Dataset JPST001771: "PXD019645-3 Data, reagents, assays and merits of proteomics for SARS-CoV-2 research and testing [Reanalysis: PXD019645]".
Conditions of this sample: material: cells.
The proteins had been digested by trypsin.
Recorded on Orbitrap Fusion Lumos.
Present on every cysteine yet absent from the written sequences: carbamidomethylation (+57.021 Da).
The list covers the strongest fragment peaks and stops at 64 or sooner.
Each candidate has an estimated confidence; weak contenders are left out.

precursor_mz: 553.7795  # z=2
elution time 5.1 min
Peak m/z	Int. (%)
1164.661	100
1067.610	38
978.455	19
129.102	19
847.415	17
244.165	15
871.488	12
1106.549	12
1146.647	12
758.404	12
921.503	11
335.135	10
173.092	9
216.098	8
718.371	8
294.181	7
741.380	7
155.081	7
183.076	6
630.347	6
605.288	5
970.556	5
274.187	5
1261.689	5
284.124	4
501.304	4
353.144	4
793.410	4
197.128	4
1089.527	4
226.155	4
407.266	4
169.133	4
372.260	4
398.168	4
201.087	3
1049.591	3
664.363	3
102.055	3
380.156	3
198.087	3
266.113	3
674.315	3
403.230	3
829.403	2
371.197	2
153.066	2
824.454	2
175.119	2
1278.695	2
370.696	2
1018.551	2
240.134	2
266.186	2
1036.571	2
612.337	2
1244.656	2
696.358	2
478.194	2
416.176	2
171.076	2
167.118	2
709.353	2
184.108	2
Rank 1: KMELSDEVR, strong
Modifications: none
Chemical formula: C45H79N13O17S
Monoisotopic mass: 1105.5438 Da
Explained intensity: 17%
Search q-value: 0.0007
Stretches of unproven order: S5-D6
Matched peaks: 175.119: y(1); 274.187: y(2); 403.230: y(3); 605.288: y(5); 718.371: y(6); 847.415: y(7); 978.455: y(8); 829.403: y(7)-H2O; 1106.549: parent; 102.055: imm(E)